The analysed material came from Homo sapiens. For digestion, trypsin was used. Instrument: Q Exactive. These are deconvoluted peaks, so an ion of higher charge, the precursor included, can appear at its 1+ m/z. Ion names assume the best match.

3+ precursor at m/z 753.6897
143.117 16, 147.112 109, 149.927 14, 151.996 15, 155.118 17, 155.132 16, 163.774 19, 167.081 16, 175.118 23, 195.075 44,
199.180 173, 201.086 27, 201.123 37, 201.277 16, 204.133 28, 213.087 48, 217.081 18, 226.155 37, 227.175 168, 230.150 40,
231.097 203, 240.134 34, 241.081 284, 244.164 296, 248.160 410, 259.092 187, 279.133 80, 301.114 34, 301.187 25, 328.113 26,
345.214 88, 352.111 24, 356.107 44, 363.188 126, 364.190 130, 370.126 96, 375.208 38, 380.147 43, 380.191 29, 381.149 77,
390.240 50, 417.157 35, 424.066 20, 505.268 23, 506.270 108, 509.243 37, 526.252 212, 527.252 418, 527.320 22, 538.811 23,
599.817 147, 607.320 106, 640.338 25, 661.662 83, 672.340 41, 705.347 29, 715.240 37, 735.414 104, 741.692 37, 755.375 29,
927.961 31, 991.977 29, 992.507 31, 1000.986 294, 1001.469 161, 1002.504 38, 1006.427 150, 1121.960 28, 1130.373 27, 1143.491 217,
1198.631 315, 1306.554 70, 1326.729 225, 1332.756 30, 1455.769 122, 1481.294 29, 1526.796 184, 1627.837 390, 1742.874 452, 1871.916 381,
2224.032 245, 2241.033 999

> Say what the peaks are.
147.11 y1, 244.16 y2, 345.21 y3, 1198.63 y11, 599.82 y11²⁺, 1326.73 y12, 1455.77 y13, 1526.80 y14, 1627.84 y15, 1742.87 y16, 1871.92 y17, 1000.99 y18²⁺, 259.09 b2, 226.16 y2-H2O, 927.96 y17-NH3²⁺, 991.98 y18-H2O²⁺, 241.08 b2-H2O, 370.13 b3-H2O, 715.24 b6-H2O, 231.10 a2, 201.09 AE internal, 201.12 VT internal, 217.08 DT internal, 417.16 EDTA internal

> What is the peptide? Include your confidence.
#1 EEEEDTAEKPGKEEDVVTPK - 99%

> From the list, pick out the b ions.
b2.

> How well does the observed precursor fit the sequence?
m/z calculated: 753.6885. Resulting error: +1.5 ppm.

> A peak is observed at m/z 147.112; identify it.
The annotation at m/z 147.112 is y1, which stands for the last residue (K), charge 1+.

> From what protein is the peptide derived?
Mediator of DNA damage checkpoint protein 1 (MDC1, Q14676), residues 1841 to 1860.